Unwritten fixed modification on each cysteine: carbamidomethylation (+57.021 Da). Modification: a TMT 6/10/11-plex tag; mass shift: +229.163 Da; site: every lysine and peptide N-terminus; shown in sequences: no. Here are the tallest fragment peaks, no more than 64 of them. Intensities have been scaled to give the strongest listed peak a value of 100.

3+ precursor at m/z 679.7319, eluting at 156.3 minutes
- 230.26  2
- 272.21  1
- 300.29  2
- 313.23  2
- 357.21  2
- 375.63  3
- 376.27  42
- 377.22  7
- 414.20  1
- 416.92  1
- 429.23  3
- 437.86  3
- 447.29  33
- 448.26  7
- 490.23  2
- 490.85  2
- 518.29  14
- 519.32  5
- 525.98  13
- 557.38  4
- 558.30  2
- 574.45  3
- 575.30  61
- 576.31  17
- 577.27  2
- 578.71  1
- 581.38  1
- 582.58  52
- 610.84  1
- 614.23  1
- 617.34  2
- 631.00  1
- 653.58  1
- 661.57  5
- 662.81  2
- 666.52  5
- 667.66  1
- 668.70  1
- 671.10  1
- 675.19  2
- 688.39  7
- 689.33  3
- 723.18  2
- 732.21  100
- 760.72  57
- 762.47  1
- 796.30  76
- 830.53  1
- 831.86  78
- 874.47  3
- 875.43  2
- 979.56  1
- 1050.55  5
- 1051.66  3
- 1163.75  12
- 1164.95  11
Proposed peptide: ALTSTFEAIWLGAAK (prob. 99%)
Theoretical neutral mass: 2036.1712 Da
Mass error: +1.3 ppm
Explained intensity: 91%
Bond coverage: 8 of 14
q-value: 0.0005
Taxon: Paratrimastix pyriformis
Measured neutral mass: 2036.174 Da
Fragment annotation: 376.27 [y1] | 377.22 [y1 iso1] | 429.23 [y2-H2O] | 437.86 [y6++] | 447.29 [y2] | 448.26 [y2 iso1] | 490.23 [b7++] | 518.29 [y3] | 519.32 [y3 iso1] | 525.98 [b8++] | 557.38 [y4-H2O] | 575.30 [y4] | 576.31 [y4 iso1] | 582.58 [b9++] | 666.52 [b10-H2O++] | 688.39 [y5] | 689.33 [y5 iso1] | 732.21 [b11++] | 760.72 [b12++] | 796.30 [b13++] | 831.86 [b14++] | 874.47 [y6] | 875.43 [y6 iso1] | 1050.55 [b8] | 1051.66 [b8 iso1] | 1163.75 [b9]

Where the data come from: The origin of the sample is Paratrimastix pyriformis. Experimental condition: material: cells; tmt channels: differential centrifugation subcellular fractions (LOPIT). The digestion used trypsin. The peptide ions were fragmented by CID; the mass spectrometer was Orbitrap Fusion. Fragment m/z values are accurate only to about 0.5.